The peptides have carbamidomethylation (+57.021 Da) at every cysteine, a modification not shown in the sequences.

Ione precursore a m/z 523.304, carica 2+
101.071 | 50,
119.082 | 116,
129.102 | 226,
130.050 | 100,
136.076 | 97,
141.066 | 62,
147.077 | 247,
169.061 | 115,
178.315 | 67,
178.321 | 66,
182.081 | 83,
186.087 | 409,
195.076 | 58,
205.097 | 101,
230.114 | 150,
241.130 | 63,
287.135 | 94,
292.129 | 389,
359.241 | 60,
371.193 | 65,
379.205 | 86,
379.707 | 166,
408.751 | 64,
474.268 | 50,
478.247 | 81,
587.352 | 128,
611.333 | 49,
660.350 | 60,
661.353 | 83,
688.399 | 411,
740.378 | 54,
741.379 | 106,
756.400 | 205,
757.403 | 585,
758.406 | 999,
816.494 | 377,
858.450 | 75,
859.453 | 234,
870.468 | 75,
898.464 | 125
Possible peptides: {"TQKTIDRLA": 0.99}
Mods: none
Elemental formula: C44H80N14O15
Calculated mass: 1044.5928 Da
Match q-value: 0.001
Termini: one end was not made by the enzyme
Fragment matches: 359.241 -> y3; 474.268 -> y4; 587.352 -> y5; 688.399 -> y6; 816.494 -> y7; 408.751 -> y7(2+); 230.114 -> b2; 101.071 -> immonium Q

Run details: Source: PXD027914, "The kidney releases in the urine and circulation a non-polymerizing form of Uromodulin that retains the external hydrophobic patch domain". The biological source of the sample is Homo sapiens. The sample: method: Orbitrap Fusion Lumos, chymotrypsin digest, EThcD. Proteins were cut into peptides with chymotrypsin. Fragmentation used: HCD.